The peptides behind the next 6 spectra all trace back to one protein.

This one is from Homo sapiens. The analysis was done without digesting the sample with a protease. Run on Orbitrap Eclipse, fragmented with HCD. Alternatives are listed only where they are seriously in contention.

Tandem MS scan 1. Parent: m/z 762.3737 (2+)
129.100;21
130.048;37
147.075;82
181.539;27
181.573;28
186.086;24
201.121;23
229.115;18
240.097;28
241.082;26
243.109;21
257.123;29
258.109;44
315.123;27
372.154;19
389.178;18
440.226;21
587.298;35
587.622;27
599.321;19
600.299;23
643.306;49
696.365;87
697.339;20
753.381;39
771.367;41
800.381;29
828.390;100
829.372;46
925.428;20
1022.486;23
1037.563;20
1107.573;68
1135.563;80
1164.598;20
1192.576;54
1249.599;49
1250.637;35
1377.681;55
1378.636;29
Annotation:
| m/z | ion |
|---|---|
| 147.08 | y1 +Q |
| 389.18 | y4 +GGQ |
| 599.32 | y6 +PL |
| 696.37 | y7 +P |
| 753.38 | y8 +G |
| 1037.56 | y10 +RQ |
| 229.12 | b2 +ID |
| 643.31 | b5 +EER |
| 771.37 | b6 +Q |
| 828.39 | b7 +G |
| 925.43 | b8 +P |
| 1022.49 | b9 +P |
| 1135.56 | b10 +L |
| 1192.58 | b11 +G |
| 1249.60 | b12 +G |
| 1377.68 | b13 +Q |
| 130.05 | y1-NH3 |
| 257.12 | y2-H2O |
| 258.11 | y2-NH3 |
| 372.15 | y4-NH3 |
| 201.12 | a2 |
| 800.38 | a7 |
| 1107.57 | a10 |
| 1164.60 | a11 |
| 186.09 | internal QG |
| 243.11 | internal GGQ |
Proposed sequence: IDEERQGPPLGGQQ
Est. probability: 99%
Also possible: n/a

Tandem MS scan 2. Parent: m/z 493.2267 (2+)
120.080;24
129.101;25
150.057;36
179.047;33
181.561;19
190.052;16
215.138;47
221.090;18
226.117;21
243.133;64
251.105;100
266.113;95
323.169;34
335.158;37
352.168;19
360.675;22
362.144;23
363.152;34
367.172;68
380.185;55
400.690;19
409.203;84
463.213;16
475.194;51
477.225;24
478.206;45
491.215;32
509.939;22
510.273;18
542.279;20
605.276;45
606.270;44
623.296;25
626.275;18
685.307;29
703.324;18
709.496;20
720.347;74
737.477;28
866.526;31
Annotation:
| m/z | ion |
|---|---|
| 367.17 | y4 |
| 623.30 | y6 +QQ |
| 720.35 | y7 +P |
| 360.68 | y7++ |
| 409.20 | y8++ +P |
| 266.11 | b3 +[-17.0265]-QGP |
| 491.22 | b5 +PQ |
| 478.21 | y5-NH3 |
| 606.27 | y6-NH3 |
| 703.32 | y7-NH3 |
| 352.17 | y7-NH3++ |
| 400.69 | y8-NH3++ |
| 323.17 | internal PPQ |
| 605.28 | internal PQQGGH |
Proposed sequence: [-17.0265]-QGPPQQGGHP
Est. probability: 99%
Also possible: n/a

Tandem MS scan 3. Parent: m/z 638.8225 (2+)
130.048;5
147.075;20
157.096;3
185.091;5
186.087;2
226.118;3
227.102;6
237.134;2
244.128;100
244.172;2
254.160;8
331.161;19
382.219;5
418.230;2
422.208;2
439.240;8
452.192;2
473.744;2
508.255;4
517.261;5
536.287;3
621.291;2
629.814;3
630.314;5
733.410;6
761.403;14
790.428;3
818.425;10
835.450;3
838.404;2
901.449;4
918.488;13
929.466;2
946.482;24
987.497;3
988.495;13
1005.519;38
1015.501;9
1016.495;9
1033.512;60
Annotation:
| m/z | ion |
|---|---|
| 147.08 | y1 +Q |
| 244.13 | y2 +P |
| 331.16 | y3 +S |
| 838.40 | y8 |
| 254.16 | b2 +RP |
| 382.22 | b3 +Q |
| 439.24 | b4 +G |
| 536.29 | b5 +P |
| 761.40 | b7 +PQ |
| 818.43 | b8 +G |
| 946.48 | b9 +Q |
| 473.74 | b9++ |
| 1033.51 | b10 +S |
| 517.26 | b10++ |
| 130.05 | y1-NH3 |
| 226.12 | y2-H2O |
| 227.10 | y2-NH3 |
| 237.13 | b2-NH3 |
| 422.21 | b4-NH3 |
| 1015.50 | b10-H2O |
| 1016.50 | b10-NH3 |
| 508.26 | b10-H2O++ |
| 733.41 | a7 |
| 790.43 | a8 |
| 918.49 | a9 |
| 1005.52 | a10 |
| 629.81 | p-H2O++ |
| 630.31 | p-NH3++ |
| 157.10 | internal SP-CO |
| 185.09 | internal SP |
| 186.09 | internal QG |
Proposed sequence: RPQGPPQGQSPQ
Est. probability: 99%
Also possible: n/a

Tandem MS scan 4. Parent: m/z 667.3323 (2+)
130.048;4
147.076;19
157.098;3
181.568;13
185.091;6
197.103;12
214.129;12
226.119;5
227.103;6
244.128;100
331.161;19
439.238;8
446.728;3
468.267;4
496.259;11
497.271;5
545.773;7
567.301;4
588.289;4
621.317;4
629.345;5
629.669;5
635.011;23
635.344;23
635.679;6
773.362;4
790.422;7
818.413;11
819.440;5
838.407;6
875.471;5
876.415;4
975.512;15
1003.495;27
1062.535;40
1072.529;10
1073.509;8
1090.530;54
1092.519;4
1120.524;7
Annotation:
| m/z | ion |
|---|---|
| 147.08 | y1 +Q |
| 244.13 | y2 +P |
| 331.16 | y3 +S |
| 838.41 | y8 |
| 1120.52 | y11 +PQG |
| 214.13 | b2 +GR |
| 439.24 | b4 +PQ |
| 496.26 | b5 +G |
| 818.41 | b8 +PPQ |
| 1003.50 | b10 +GQ |
| 1090.53 | b11 +S |
| 545.77 | b11++ |
| 130.05 | y1-NH3 |
| 226.12 | y2-H2O |
| 227.10 | y2-NH3 |
| 197.10 | b2-NH3 |
| 1072.53 | b11-H2O |
| 1073.51 | b11-NH3 |
| 468.27 | a5 |
| 790.42 | a8 |
| 975.51 | a10 |
| 1062.54 | a11 |
| 157.10 | internal SP-CO |
| 185.09 | internal SP |
Proposed sequence: GRPQGPPQGQSPQ
Est. probability: 99%
Also possible: n/a

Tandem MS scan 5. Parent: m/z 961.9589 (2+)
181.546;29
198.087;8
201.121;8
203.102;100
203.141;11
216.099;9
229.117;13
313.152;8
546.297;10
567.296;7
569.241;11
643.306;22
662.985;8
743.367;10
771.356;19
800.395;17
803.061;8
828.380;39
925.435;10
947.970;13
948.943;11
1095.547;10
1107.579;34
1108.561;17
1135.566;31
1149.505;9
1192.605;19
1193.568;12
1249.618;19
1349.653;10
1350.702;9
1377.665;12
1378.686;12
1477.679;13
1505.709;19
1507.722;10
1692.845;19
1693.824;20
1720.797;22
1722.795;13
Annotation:
| m/z | ion |
|---|---|
| 203.10 | y2 +PS |
| 1095.55 | y11 |
| 229.12 | b2 +ID |
| 643.31 | b5 +EER |
| 771.36 | b6 +Q |
| 828.38 | b7 +G |
| 925.44 | b8 +P |
| 1135.57 | b10 +PL |
| 1192.61 | b11 +G |
| 1249.62 | b12 +G |
| 1377.67 | b13 +Q |
| 1505.71 | b14 +Q |
| 1720.80 | b16 +SQ |
| 313.15 | y3-H2O |
| 201.12 | a2 |
| 743.37 | a6 |
| 1107.58 | a10 |
| 198.09 | internal QS-H2O |
| 216.10 | internal QS |
Proposed sequence: IDEERQGPPLGGQQSQPS
Est. probability: 99%
Also possible: n/a

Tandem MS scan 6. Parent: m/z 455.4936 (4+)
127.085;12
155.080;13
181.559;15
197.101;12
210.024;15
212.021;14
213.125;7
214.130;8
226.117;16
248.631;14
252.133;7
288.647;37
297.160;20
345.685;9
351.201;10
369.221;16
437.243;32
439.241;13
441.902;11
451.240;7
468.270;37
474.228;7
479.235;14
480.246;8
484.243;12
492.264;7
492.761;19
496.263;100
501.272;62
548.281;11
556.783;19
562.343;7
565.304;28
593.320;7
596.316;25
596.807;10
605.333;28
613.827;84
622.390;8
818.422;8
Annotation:
| m/z | ion |
|---|---|
| 369.22 | y3 +PPR |
| 622.39 | y5 +PR |
| 437.24 | y8++ +GGH |
| 501.27 | y9++ +Q |
| 565.30 | y10++ +Q |
| 613.83 | y11++ +P |
| 441.90 | y12+++ +P |
| 214.13 | b2 +GR |
| 439.24 | b4 +PQ |
| 496.26 | b5 +G |
| 248.63 | b5++ |
| 593.32 | b6 +P |
| 297.16 | b6++ |
| 345.69 | b7++ +P |
| 818.42 | b8 +Q |
| 484.24 | b14+++ |
| 492.76 | y9-NH3++ |
| 556.78 | y10-NH3++ |
| 197.10 | b2-NH3 |
| 479.24 | b5-NH3 |
| 288.65 | b6-NH3++ |
| 468.27 | a5 |
| 451.24 | p-NH3++++ |
| 127.09 | internal GP-CO |
| 155.08 | internal GP |
| 226.12 | internal PQ |
| 252.13 | internal GPP |
Proposed sequence: GRPQGPPQQGGHPRPPR
Est. probability: 99%
Also possible: n/a

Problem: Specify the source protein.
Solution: Salivary acidic proline-rich phosphoprotein 1/2 (PRH1, P02810).

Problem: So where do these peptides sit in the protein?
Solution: IDEERQGPPLGGQQ (42-55), IDEERQGPPLGGQQSQPS (42-59), QGPPQQGGHP (92-101), GRPQGPPQQGGHPRPPR (106-122), GRPQGPPQGQSPQ (154-166), RPQGPPQGQSPQ (155-166).

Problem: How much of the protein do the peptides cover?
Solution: Of the 166 residues in the protein, the peptides cover 58, or 35%.